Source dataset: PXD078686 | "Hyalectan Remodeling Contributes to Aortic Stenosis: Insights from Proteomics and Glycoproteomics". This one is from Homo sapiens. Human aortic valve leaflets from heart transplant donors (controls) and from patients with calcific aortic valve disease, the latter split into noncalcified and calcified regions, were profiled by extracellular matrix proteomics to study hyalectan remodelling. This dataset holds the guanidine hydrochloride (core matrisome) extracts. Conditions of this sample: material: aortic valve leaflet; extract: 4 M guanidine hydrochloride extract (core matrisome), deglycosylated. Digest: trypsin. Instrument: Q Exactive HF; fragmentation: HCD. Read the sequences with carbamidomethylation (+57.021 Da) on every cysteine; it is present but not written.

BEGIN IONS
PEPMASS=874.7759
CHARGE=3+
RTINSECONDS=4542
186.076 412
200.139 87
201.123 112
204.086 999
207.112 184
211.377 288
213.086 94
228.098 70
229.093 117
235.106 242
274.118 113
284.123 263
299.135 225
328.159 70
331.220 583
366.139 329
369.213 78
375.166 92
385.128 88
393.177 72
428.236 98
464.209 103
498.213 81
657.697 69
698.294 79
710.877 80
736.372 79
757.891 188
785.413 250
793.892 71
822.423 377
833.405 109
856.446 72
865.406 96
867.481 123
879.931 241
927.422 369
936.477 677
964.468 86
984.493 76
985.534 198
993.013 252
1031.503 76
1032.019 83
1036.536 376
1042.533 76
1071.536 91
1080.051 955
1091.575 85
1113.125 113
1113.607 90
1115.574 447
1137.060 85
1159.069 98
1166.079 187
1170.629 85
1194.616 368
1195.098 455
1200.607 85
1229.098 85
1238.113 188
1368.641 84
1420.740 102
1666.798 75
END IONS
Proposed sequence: FSGTASSIIDEGLGEVGTVNEIDRR
Match confidence: high
Modifications: none
Formula: C110H180N32O42
Theoretical neutral mass: 2621.2933 Da
Precursor mass error: +4.8 ppm
Intensity explained: 49%
Bonds covered: 12 of 24
Source protein: Versican core protein (VCAN, P13611)
Residues: 2033-2057
Precursor neutral mass: 2621.306 Da
Order not shown by the fragments: G12-D23
Identified fragments: 201.123 -> SI internal; 207.112 -> a2; 235.106 -> b2; 274.118 -> b3-H2O; 331.220 -> y2; 375.166 -> b4-H2O; 393.177 -> b4; 428.236 -> y3-H2O; 464.209 -> b5; 757.891 -> y14++; 822.423 -> y15++; 879.931 -> y16++; 936.477 -> y17++; 984.493 -> y18-NH3++; 993.013 -> y18++; 1036.536 -> y19++; 1042.533 -> y9-NH3; 1071.536 -> y20-NH3++; 1080.051 -> y20++; 1115.574 -> y21++; 1166.079 -> y22++; 1194.616 -> y23++; 1229.098 -> y24-H2O++; 1238.113 -> y24++